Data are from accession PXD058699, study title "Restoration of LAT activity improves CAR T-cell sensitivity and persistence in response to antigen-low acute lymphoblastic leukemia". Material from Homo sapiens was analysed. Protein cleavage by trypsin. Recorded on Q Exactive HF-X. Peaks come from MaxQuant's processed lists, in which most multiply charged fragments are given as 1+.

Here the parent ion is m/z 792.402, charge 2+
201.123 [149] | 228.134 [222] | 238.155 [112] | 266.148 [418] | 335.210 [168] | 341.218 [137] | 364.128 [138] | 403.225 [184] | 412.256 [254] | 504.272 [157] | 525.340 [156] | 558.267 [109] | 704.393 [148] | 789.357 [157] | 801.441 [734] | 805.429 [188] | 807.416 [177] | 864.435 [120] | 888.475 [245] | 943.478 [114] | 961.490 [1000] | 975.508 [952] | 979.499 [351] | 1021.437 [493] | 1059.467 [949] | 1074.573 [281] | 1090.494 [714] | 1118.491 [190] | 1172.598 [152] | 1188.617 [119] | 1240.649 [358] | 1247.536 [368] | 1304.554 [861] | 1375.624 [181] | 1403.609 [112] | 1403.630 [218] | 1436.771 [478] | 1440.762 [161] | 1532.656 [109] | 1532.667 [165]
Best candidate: ALLNLPGTQTS(ph)GEAK(+4) (prob. 55%); or ALLNLPGTQT(ph)SGEAK(+4) (prob. 30%); or ALLNLPGT(ph)QTSGEAK(+4) (prob. 5%)
Positional isomers that this scan does not fully resolve.
Protein: Target of EGR1 protein 1 (TOE1, Q96GM8) | Precursor neutral mass: 1582.789 Da
Fragment annotation for the first candidate: 341.218: internal LLN | 412.256: b4 | 525.340: b5 | 807.416: y8-98 | 864.435: y9-98 | 961.490: y10-98 | 1059.467: y10 | 1074.573: y11-98 | 1188.617: y12-98